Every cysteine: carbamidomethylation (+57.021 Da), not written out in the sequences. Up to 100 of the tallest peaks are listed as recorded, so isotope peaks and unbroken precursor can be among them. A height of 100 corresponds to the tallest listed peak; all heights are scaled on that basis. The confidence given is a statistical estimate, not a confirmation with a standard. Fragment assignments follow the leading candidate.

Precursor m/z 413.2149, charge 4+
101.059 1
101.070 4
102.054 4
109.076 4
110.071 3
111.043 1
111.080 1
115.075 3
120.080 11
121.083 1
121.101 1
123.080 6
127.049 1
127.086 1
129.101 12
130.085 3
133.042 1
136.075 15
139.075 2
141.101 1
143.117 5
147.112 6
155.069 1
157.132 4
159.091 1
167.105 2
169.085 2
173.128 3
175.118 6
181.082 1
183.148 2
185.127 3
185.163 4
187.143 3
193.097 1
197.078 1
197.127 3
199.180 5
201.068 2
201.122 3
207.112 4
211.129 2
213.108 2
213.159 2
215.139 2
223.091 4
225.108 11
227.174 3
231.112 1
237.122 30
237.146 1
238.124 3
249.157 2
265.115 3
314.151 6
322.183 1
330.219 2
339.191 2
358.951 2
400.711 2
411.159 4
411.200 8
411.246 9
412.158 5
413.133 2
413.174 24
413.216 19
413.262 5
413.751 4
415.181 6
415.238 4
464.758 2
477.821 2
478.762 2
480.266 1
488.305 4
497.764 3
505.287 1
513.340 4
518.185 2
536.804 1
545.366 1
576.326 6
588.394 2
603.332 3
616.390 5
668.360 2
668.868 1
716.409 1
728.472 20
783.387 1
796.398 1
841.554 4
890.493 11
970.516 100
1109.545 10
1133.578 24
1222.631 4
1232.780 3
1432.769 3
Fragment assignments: y1 +R at 175.118 | y3 +HV at 411.246 | y8 2+ at 497.764 | y9 +D at 1109.545 | y10 +I at 1222.631 | y11 2+ +L at 668.360 | y12 +P at 1432.769 | a1 at 133.042 | imm(H) at 110.071 | y11 2+ M+1 at 668.868
Potential peptides:
* CGPLIDLCRGPHVR [90%]
Molecular formula: C69H116N24O19S2; Calculated monoisotopic mass: 1648.8290 Da; Intensity explained: 8%; Bond coverage: 7 of 13; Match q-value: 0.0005; Measured neutral mass: 1648.830 Da; Order taken from the database: C1-G2, L7-P11, H12-V13

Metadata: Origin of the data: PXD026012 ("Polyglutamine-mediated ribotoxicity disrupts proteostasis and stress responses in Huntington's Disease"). The study covers Homo sapiens and Mus musculus. The sample: method: HCD, Orbitrap MS/MS peak list (MaxQuant). Digestion was done with trypsin. The software merged each recognised isotope cluster into one peak at charge 1.